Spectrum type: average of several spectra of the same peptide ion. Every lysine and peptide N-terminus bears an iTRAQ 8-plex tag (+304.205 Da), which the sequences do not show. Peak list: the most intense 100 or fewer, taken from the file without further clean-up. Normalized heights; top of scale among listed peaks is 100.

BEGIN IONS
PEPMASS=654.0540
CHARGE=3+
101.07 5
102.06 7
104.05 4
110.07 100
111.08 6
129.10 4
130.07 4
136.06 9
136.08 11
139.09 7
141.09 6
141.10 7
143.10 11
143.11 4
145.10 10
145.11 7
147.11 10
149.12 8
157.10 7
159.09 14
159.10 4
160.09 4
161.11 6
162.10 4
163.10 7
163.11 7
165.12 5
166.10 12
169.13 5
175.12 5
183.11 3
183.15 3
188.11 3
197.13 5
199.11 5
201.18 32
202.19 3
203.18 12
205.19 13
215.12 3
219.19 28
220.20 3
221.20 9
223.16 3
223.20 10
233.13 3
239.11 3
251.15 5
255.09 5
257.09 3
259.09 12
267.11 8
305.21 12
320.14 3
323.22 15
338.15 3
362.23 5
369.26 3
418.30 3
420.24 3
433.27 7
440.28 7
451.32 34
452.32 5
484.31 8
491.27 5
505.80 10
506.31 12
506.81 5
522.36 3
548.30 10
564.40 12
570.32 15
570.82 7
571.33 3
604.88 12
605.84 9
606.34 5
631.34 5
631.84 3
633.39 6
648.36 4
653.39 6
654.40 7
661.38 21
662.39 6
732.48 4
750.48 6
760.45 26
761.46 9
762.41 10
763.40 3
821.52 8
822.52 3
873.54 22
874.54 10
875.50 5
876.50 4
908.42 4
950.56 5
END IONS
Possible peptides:
1. GEGLVLHEAWLK (prob. 0.99)
Mods: only the fixed ones
Chemical formula: C77[13C]14H146N22[15N]2O23
Theoretical neutral mass: 1959.1403 Da
Explained intensity: 47%
Taxon: Escherichia coli
Residues the ladder does not order: none
What each peak is: 102.06 [imm(E)], 110.07 [imm(H)], 111.08 [imm(H)+i], 159.09 [imm(W)], 305.21 [tag ion], 320.14 [HEA-H2O internal], 338.15 [HEA internal], 362.23 [b1], 451.32 [y1], 452.32 [y1+i], 491.27 [b2], 505.80 [b7(2+)], 506.31 [b7(2+)+i], 506.81 [b7(2+)+2i], 548.30 [b3], 564.40 [y2], 570.32 [b8(2+)], 570.82 [b8(2+)+i], 571.33 [b8(2+)+2i], 605.84 [b9(2+)], 606.34 [b9(2+)+i], 633.39 [a4], 661.38 [b4], 662.39 [b4+i], 732.48 [y3-H2O], 750.48 [y3], 760.45 [b5], 761.46 [b5+i], 821.52 [y4], 822.52 [y4+i], 873.54 [b6], 874.54 [b6+i], 950.56 [y5]

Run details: Sample species: Escherichia coli. Fragmentation used: HCD.